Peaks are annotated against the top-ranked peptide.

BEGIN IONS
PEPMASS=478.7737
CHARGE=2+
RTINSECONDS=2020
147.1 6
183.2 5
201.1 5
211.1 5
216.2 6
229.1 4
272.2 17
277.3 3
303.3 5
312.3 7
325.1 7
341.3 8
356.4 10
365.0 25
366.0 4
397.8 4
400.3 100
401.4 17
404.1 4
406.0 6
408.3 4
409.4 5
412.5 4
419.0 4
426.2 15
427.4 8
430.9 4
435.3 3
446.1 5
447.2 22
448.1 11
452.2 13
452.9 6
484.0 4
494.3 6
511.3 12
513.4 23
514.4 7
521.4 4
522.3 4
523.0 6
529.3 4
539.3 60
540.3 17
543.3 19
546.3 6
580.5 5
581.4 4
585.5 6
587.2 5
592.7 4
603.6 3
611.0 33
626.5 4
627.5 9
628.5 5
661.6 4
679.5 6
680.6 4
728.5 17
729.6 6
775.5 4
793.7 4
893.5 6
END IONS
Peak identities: {"y1 +K": 147.1, "y3 +GV": 303.3, "y4 +P": 400.3, "y5 +I": 513.4, "y6 +N": 627.5, "y7 +T": 728.5, "y7²⁺": 365.0, "b2 +EV": 229.1, "b2-H2O": 211.1, "b3-H2O": 312.3, "b4-H2O": 426.2, "b5-H2O": 539.3, "a5": 529.3, "y4+i": 401.4, "y5+i": 514.4, "y7+i": 729.6}
Possible sequences:
1. EVTNIPGVK (0.99)
Share of listed intensity explained: 48%; Order not fixed by the main ion series: E1-V2, G7-V8

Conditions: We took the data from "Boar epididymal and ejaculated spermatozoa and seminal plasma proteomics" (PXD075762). Source species: Sus scrofa domesticus. Conditions of this sample: strain: Pietrain; material: ejaculated spermatozoa; health: mature fertile; fraction: gel band 3; extract: SDS extraction, SDS-PAGE in-gel tryptic digest. The peptides come from proteins digested with trypsin. Run on LTQ Orbitrap Velos, fragmented with CID. Fragment tolerance: 0.5 m/z.